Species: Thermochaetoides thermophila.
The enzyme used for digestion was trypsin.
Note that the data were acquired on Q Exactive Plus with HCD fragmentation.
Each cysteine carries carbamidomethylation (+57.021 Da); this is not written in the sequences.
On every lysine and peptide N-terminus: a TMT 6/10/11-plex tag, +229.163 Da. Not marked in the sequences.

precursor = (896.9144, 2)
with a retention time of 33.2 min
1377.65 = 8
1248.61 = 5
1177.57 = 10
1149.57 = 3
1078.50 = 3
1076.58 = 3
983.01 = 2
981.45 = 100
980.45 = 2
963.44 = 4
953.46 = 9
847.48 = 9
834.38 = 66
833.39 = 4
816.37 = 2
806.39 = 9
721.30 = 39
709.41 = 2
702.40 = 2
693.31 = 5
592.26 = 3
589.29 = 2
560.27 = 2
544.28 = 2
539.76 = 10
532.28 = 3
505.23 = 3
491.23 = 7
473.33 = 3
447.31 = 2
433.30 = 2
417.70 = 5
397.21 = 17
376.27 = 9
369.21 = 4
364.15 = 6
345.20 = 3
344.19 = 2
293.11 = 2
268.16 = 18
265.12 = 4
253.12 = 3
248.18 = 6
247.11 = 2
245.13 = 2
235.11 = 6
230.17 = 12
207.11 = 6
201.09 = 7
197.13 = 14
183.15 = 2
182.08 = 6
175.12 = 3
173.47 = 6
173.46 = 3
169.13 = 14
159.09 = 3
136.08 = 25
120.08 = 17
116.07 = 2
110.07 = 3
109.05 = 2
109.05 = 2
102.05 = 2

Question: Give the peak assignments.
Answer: [(182.08, "y1 +Y"), (253.12, "y2 +A"), (345.20, "b1 +D"), (505.23, "b2 +C"), (592.26, "b3 +S"), (721.30, "b4 +E"), (834.38, "b5 +I"), (981.45, "b6 +F"), (1177.57, "b8 +PV"), (1248.61, "b9 +A"), (1377.65, "b10 +E"), (235.11, "y2-H2O"), (816.37, "b5-H2O"), (963.44, "b6-H2O"), (693.31, "a4"), (806.39, "a5"), (953.46, "a6"), (169.13, "internal-PV-CO"), (197.13, "internal-PV"), (201.09, "internal-AE"), (245.13, "internal-FP"), (265.12, "internal-EY-CO"), (268.16, "internal-PVA"), (293.11, "internal-EY"), (344.19, "internal-FPV"), (364.15, "internal-AEY"), (397.21, "internal-PVAE"), (560.27, "internal-PVAEY"), (102.05, "immonium E"), (120.08, "immonium F"), (136.08, "immonium Y"), (230.17, "intact tag")]

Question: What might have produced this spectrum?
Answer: DCSEIFPVAEYAY, 99%

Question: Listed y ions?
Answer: y1 and y2.

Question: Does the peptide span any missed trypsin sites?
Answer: The peptide contains none.

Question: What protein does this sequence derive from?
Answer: Spermidine synthase-like protein (CTHT_0062570, G0SE62, Chaetomium thermophilum), residues 220 to 232.

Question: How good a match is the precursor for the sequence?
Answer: Calculation gives m/z 896.9187, hence an error of -4.8 ppm.